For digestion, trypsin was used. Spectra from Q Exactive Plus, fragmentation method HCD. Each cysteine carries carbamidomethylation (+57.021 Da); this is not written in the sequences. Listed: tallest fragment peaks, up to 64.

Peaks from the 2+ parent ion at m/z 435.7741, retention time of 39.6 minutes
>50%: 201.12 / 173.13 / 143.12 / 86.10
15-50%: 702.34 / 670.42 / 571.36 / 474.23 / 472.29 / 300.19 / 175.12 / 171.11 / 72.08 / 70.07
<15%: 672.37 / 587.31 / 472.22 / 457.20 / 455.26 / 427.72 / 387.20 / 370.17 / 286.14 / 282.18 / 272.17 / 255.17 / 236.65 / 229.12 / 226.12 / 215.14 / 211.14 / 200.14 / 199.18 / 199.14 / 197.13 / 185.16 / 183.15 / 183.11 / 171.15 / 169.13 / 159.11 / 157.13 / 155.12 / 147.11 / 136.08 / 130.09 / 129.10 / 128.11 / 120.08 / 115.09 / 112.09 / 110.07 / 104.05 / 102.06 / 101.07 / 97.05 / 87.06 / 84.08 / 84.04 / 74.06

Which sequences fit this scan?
{"TVVVPISR": "95%"}

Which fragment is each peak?
70.07	imm. P
72.08	imm. V
74.06	a1
86.10	imm. L/I
112.09	imm. R-NH3
169.13	int VP-CO
171.15	int VV-CO
173.13	a2
175.12	y1
183.11	b2-H2O
183.15	int PI-CO
197.13	int VP
199.14	int VV
201.12	b2
211.14	int PI
236.65	y4 2+
282.18	b3-H2O
300.19	b3
455.26	y4-NH3
472.29	y4
571.36	y5
670.42	y6
Apparently also in the isolation window: GLDLSPDR, 2+, precursor 436.73. Ions: b2 171.11, b3 286.14, y3 387.20, y4 474.23, y5 587.31, y6 702.34